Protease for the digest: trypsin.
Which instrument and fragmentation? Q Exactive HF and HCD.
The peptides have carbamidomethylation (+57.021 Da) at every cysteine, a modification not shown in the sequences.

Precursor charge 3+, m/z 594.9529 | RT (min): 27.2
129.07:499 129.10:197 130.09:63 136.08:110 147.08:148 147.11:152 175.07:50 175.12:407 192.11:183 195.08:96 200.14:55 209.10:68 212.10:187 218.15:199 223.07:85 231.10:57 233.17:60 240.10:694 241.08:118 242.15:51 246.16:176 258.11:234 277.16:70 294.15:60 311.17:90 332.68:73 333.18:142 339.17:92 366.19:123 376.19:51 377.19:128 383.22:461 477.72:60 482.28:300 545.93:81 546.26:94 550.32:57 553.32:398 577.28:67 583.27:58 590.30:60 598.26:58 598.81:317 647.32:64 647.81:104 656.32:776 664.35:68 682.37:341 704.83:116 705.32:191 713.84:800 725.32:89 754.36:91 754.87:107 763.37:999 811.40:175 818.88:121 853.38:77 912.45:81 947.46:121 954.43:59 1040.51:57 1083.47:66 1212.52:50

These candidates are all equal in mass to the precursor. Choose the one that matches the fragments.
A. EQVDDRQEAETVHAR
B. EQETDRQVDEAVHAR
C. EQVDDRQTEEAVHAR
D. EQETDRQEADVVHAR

Option C, EQVDDRQTEEAVHAR.

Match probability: 99%
Fragment matches: [(175.12, "y1"), (246.16, "y2"), (383.22, "y3"), (192.11, "y3^2"), (482.28, "y4"), (553.32, "y5"), (277.16, "y5^2"), (682.37, "y6"), (811.40, "y7"), (912.45, "y8"), (1040.51, "y9"), (598.81, "y10^2"), (656.32, "y11^2"), (713.84, "y12^2"), (763.37, "y13^2"), (258.11, "b2"), (366.19, "y3-NH3"), (664.35, "y6-H2O"), (332.68, "y6-H2O^2"), (590.30, "y10-NH3^2"), (647.32, "y11-H2O^2"), (647.81, "y11-NH3^2"), (704.83, "y12-H2O^2"), (705.32, "y12-NH3^2"), (754.36, "y13-H2O^2"), (754.87, "y13-NH3^2"), (818.88, "y14-NH3^2"), (240.10, "b2-H2O"), (241.08, "b2-NH3"), (339.17, "b3-H2O"), (725.32, "b6-H2O"), (853.38, "b7-H2O"), (954.43, "b8-H2O"), (477.72, "b8-H2O^2"), (1083.47, "b9-H2O"), (1212.52, "b10-H2O"), (209.10, "int(HA)"), (231.10, "int(TE)")]